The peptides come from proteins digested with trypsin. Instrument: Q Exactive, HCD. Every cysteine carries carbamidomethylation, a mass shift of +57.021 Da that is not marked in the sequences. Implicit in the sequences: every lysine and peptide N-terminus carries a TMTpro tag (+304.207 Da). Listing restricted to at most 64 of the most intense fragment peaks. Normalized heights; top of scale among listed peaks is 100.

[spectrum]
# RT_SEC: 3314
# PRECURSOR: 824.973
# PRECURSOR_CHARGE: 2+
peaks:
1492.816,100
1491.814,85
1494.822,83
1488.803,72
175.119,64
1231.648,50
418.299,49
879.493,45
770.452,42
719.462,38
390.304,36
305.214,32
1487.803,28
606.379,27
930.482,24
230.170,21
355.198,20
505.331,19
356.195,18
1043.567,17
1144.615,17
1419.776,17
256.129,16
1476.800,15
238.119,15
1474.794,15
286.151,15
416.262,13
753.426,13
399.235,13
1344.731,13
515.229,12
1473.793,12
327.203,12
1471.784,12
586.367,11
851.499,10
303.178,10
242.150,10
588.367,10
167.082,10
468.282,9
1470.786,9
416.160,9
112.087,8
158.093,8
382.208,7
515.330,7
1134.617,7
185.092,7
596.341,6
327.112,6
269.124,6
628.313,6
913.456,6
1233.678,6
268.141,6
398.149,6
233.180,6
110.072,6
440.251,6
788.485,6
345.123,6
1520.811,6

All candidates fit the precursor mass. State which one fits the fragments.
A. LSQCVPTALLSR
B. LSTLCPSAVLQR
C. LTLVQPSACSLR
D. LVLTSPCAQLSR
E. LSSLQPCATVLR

Option B.

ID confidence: 0.99
Peaks accounted for: 112.087 is imm R-NH3, 158.093 is y1-NH3, 167.082 is internal-PS-H2O, 175.119 is y1, 185.092 is internal-PS, 238.119 is internal-PSA-H2O, 242.150 is internal-LQ, 256.129 is internal-PSA, 286.151 is y2-NH3, 303.178 is y2, 305.214 is whole tag, 327.112 is internal-CPS-H2O, 345.123 is internal-CPS, 355.198 is internal-PSAV, 390.304 is a1, 399.235 is y3-NH3, 416.160 is internal-CPSA, 416.262 is y3, 418.299 is b1, 468.282 is internal-PSAVL, 505.331 is b2, 515.330 is y4, 586.367 is y5, 588.367 is b3-H2O, 596.341 is internal-PSAVLQ, 606.379 is b3, 719.462 is b4, 753.426 is y7-NH3, 770.452 is y7, 851.499 is a5, 879.493 is b5, 913.456 is y8-NH3, 930.482 is y8, 1043.567 is y9, 1134.617 is b8, 1144.615 is y10, 1231.648 is y11, 1233.678 is b9